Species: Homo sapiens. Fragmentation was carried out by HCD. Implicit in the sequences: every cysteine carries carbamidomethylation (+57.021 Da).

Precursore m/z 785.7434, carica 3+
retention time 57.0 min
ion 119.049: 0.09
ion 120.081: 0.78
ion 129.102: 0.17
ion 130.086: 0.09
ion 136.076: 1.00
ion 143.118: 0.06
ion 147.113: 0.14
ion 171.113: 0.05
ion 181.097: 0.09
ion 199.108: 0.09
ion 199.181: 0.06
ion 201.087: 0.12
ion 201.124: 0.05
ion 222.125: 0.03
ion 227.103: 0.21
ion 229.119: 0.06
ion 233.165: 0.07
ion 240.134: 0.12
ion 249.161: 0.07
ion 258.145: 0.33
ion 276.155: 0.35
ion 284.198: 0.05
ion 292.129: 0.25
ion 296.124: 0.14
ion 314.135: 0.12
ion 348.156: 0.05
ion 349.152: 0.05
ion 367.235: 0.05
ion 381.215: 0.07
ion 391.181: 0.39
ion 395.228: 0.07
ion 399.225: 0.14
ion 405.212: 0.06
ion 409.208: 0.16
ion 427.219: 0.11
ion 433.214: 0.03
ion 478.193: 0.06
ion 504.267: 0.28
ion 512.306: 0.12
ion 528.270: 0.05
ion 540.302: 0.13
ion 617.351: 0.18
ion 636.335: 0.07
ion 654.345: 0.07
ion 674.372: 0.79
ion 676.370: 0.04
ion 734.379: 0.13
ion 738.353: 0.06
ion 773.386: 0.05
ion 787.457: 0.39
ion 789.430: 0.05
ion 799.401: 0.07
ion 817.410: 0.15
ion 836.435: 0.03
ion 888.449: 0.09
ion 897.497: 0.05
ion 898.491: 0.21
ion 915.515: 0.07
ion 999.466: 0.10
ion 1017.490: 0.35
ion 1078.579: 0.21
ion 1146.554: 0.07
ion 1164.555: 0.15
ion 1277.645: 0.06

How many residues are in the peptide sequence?
The peptide is 21 residues long.

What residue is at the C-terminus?
The residue is lysine (K).

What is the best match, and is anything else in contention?
PESIIGGYAEFLYQIGLLDEK, very strong, 99%

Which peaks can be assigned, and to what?
* 120.081 = imm(F)
* 129.102 = y1-H2O
* 130.086 = y1-NH3
* 136.076 = imm(Y)
* 143.118 = internal-IG-CO
* 147.113 = y1
* 171.113 = internal-IG
* 199.108 = a2
* 201.087 = internal-AE
* 201.124 = internal-SI
* 227.103 = b2
* 229.119 = internal-LD
* 258.145 = y2-H2O
* 276.155 = y2
* 284.198 = internal-IIG
* 292.129 = internal-YQ
* 296.124 = b3-H2O
* 314.135 = b3
* 348.156 = internal-AEF
* 349.152 = internal-GGYA
* 391.181 = y3
* 399.225 = a4
* 405.212 = internal-LYQ
* 409.208 = b4-H2O
* 427.219 = b4
* 504.267 = y4
* 512.306 = a5
* 540.302 = b5
* 617.351 = y5
* 636.335 = b7-H2O
* 654.345 = b7
* 674.372 = y6
* 787.457 = y7
* 799.401 = b8-H2O
* 817.410 = b8
* 888.449 = b9
* 897.497 = y8-H2O
* 898.491 = y8-NH3
* 915.515 = y8
* 1017.490 = b10
* 1078.579 = y9
* 1146.554 = b11-H2O
* 1164.555 = b11
* 1277.645 = b12

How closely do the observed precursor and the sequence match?
m/z calculated: 785.7421. Resulting error: +1.6 ppm.

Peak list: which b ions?
b2, b3, b4, b5, b7, b8, b9, b10, b11 and b12.

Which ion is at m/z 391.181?
m/z 391.181 is y3: the last 3 residues (DEK), charge 1+.

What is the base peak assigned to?
At m/z 136.076 the ion is imm(Y), which denotes the immonium ion of tyrosine.